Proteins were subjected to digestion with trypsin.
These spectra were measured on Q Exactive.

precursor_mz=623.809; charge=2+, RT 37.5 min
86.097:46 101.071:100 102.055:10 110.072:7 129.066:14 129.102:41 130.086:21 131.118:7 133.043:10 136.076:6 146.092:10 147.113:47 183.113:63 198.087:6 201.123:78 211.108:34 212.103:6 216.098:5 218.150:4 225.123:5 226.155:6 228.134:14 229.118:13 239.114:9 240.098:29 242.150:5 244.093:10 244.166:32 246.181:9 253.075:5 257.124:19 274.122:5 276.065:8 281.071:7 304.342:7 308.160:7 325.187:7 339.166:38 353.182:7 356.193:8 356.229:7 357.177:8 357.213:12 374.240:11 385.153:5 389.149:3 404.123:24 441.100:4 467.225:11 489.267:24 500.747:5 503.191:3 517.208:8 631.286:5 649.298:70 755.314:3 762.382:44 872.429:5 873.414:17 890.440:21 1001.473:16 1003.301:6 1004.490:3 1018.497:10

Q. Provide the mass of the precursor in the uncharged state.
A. Mass (neutral) 1245.603 Da, computed as (m/z − 1.00728) × 2.

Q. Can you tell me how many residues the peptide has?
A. Length: 10 residues.

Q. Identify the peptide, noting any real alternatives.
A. EVQQIC[Carbamidomethyl]DQVK
Assignment confidence: confident
Other candidates: none

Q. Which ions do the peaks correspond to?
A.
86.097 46 imm L/I
101.071 100 imm Q
102.055 10 a1
110.072 7 none
129.066 14 none
129.102 41 y1-18
130.086 21 y1-17
131.118 7 none
133.043 10 imm C(cam)
136.076 6 none
146.092 10 none
147.113 47 y1
183.113 63 none
198.087 6 none
201.123 78 a2
211.108 34 b2-18
212.103 6 none
216.098 5 int. DQ-28
218.150 4 none
225.123 5 none
226.155 6 none
228.134 14 int. VQ
229.118 13 b2
239.114 9 none
240.098 29 none
242.150 5 int. QI
244.093 10 int. DQ
244.166 32 none
246.181 9 y2
253.075 5 none
257.124 19 int. QQ
274.122 5 int. IC[Carbamidomethyl]
276.065 8 int. C[Carbamidomethyl]D
281.071 7 none
304.342 7 none
308.160 7 none
325.187 7 none
339.166 38 b3-18
353.182 7 none
356.193 8 int. VQQ
356.229 7 y3-18
357.177 8 b3
357.213 12 y3-17
374.240 11 y3
385.153 5 none
389.149 3 int. IC[Carbamidomethyl]D
404.123 24 int. C[Carbamidomethyl]DQ
441.100 4 none
467.225 11 b4-18
489.267 24 y4
500.747 5 y8-18(2+)
503.191 3 int. C[Carbamidomethyl]DQV
517.208 8 int. QIC[Carbamidomethyl]D
631.286 5 y5-18
649.298 70 y5
755.314 3 none
762.382 44 y6
872.429 5 y7-18
873.414 17 y7-17
890.440 21 y7
1001.473 16 y8-17
1003.301 6 none
1004.490 3 none
1018.497 10 y8

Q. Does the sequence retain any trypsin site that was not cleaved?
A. Missed cleavages: none.

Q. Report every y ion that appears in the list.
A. y1, y2, y3, y4, y5, y6, y7 and y8.

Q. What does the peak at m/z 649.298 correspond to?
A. m/z 649.298, ion y5, the last 5 residues (CDQVK), charge 1+.